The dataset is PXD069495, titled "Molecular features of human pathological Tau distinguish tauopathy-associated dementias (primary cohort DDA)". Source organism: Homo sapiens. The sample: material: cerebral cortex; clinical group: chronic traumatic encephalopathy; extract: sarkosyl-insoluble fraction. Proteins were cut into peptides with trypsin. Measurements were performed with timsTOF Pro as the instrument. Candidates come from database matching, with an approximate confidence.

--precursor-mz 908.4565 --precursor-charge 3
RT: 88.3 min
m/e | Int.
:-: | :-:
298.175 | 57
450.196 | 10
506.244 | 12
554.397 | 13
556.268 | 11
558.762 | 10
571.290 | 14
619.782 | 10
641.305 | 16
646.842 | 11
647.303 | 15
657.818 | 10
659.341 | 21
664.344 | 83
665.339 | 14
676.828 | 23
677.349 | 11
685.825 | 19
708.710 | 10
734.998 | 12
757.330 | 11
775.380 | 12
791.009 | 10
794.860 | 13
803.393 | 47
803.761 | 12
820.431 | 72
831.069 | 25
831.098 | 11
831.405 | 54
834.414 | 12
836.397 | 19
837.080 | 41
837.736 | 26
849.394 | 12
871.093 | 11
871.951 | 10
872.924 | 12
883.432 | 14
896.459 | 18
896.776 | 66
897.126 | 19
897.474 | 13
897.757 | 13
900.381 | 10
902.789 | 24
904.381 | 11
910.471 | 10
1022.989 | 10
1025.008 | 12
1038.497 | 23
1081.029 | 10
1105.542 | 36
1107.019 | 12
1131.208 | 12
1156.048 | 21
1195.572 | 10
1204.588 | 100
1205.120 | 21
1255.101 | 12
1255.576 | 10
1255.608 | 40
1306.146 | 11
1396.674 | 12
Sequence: LTTPTYGDLN(deam)HLVSATMSGVTTC(pam)LR
Confidence: likely, 80%
Measured neutral mass: 2722.348 Da
What each peak is:
298.175,b3-H2O
647.303,int. PTYGDL
659.341,b6-H2O
664.344,y5
677.349,b6
803.393,y7-NH3
820.431,y7
834.414,b16-H2O++
849.394,b8
872.924,y16-NH3++
902.789,precursor-NH3+++
1038.497,y9
1081.029,b21++
1105.542,y20++
1156.048,y21++
1195.572,y22-H2O++
1204.588,y22++
1255.101,y23++
1396.674,y13